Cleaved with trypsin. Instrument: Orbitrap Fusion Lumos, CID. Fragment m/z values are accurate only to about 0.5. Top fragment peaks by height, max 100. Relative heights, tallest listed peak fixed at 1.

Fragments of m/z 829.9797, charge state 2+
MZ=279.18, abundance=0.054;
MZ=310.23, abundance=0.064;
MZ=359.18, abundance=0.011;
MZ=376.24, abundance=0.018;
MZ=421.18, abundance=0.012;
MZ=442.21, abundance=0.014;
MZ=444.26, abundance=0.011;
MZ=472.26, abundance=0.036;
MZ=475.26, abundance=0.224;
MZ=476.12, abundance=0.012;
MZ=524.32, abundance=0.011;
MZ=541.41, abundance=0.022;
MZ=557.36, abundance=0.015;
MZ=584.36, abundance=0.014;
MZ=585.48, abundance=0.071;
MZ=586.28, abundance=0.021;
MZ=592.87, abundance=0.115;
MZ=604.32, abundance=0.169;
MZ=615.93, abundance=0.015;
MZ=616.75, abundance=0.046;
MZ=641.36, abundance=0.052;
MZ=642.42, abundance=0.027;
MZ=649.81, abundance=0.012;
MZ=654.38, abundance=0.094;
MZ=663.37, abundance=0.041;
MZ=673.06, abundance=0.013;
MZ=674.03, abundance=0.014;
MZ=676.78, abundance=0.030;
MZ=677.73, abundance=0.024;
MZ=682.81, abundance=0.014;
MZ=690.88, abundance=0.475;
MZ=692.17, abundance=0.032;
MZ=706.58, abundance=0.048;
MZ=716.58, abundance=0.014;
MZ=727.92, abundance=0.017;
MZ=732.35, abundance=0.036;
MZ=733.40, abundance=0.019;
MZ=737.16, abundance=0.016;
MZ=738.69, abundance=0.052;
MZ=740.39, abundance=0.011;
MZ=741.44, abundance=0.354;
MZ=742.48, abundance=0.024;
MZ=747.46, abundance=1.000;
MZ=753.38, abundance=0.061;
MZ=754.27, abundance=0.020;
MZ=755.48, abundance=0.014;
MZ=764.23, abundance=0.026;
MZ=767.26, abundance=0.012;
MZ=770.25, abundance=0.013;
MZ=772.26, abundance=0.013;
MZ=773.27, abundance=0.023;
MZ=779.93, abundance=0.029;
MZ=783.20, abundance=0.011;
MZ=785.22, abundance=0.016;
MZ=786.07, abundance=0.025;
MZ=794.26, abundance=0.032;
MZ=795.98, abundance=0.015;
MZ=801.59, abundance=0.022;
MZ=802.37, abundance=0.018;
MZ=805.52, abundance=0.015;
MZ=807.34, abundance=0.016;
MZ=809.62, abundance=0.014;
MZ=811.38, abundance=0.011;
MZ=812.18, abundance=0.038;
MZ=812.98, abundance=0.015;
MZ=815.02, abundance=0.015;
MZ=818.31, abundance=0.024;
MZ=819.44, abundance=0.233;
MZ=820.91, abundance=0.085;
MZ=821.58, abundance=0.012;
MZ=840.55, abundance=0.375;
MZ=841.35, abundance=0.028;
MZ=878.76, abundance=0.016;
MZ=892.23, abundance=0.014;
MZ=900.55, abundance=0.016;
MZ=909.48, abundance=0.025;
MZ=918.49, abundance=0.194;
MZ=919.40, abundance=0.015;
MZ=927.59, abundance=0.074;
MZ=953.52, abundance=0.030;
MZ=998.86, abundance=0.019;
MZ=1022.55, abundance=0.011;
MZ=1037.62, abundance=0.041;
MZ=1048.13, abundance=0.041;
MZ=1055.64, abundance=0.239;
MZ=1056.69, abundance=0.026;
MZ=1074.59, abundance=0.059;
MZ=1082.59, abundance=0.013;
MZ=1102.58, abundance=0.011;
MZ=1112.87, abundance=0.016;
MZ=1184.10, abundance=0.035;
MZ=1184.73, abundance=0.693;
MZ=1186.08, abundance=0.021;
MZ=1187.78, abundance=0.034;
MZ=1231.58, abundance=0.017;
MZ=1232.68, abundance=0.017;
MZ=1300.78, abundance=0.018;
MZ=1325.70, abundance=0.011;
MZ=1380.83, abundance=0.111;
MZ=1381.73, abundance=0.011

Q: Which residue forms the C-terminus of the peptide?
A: Phenylalanine, symbol F.

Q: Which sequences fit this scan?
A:
  (+229.16)-EIIGVVSQEPVLF | secure

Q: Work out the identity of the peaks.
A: 1184.73 -> b9, 840.55 -> b6, 741.44 -> b5, 1055.64 -> b8, 819.44 -> y7, 475.26 -> y4, 918.49 -> y8, 604.32 -> y5, 1380.83 -> b11, 820.91 -> precursor-H2O²⁺, 927.59 -> b7, 585.48 -> b3, 1074.59 -> y10, 279.18 -> y2, 1037.62 -> b8-H2O, 732.35 -> y6, 472.26 -> b2, 1187.78 -> y11, 642.42 -> b4, 909.48 -> b7-H2O, 742.48 -> b5 M+1, 733.40 -> y6 M+1, 919.40 -> y8 M+1, 476.12 -> y4 M+1, 1381.73 -> b11 M+1